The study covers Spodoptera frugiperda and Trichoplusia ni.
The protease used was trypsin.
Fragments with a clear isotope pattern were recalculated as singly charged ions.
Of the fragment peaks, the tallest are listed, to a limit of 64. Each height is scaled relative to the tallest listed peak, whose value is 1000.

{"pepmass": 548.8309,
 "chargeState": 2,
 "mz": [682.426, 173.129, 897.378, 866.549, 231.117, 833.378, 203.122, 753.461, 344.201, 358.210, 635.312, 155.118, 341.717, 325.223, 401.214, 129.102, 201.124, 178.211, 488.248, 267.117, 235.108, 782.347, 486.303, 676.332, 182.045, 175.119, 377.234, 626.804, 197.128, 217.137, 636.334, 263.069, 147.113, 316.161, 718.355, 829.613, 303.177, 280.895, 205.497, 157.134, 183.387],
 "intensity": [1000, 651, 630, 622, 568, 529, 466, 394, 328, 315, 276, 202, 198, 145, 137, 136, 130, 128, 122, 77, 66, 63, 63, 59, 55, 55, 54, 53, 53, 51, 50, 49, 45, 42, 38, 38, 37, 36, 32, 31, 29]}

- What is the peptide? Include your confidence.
  VMLAPVKPNK
Probability correct: 99%

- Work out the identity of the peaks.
  y1 = 147.11 | y3 = 358.21 | y4 = 486.30 | y6 = 682.43 | y6++ = 341.72 | y7 = 753.46 | y7++ = 377.23 | y8 = 866.55 | b2 = 231.12 | b3 = 344.20 | y1-H2O = 129.10 | a2 = 203.12 | internal PV = 197.13 | internal PVK = 325.22

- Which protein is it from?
  MKI67 FHA domain-interacting nucleolar phosphoprotein (LOC113500530, A0A7E5WAD3, Trichoplusia ni), residues 390 to 399.

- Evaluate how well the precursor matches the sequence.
  Referenced to the computed m/z of 548.8310, the error is -0.2 ppm.

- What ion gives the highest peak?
  m/z 682.426 is identified as y6, representing the last 6 residues (PVKPNK), charge 1+.

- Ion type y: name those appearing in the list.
  y1, y3, y4, y6, y7 and y8.